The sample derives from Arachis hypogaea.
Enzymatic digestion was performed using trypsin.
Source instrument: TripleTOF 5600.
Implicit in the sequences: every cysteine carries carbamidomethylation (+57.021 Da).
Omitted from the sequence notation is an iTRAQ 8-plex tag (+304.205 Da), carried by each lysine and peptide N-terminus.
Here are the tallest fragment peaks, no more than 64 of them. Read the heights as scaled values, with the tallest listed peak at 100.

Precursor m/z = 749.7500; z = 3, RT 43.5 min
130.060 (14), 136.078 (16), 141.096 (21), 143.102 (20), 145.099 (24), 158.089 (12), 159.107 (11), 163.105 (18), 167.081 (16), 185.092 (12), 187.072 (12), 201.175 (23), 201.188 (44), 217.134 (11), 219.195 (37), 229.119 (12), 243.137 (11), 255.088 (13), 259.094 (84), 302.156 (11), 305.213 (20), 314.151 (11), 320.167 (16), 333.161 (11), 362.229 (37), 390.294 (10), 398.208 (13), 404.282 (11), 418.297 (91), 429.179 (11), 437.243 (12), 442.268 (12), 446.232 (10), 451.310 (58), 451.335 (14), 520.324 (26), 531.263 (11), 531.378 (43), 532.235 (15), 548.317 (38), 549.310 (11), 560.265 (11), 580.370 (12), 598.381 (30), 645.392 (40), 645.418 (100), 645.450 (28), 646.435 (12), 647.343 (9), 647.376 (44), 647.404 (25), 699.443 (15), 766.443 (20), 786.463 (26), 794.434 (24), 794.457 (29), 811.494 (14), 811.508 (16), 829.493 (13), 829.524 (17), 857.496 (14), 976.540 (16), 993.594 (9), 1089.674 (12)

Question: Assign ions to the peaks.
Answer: 451.31 (y1 +K); 598.38 (y2 +F); 699.44 (y3 +T); 786.46 (y4 +S); 857.50 (y5 +A); 418.30 (b1 +I); 531.38 (b2 +L); 645.42 (b3 +N); 829.49 (b5 +PS); 1089.67 (b7 +FL); 580.37 (y2-H2O); 811.49 (b5-H2O); 390.29 (a1); 560.27 (internal PSFLD); 305.21 (intact tag)

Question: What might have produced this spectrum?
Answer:
- ILNPSFLDGEASTFK	0.99

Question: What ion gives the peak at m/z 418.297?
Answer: The peak at m/z 418.297 comes from b1, that is, the first residue (I), charge 1+.

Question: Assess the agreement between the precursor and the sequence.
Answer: Using the theoretical m/z of 749.7542, one obtains an error of -5.6 ppm.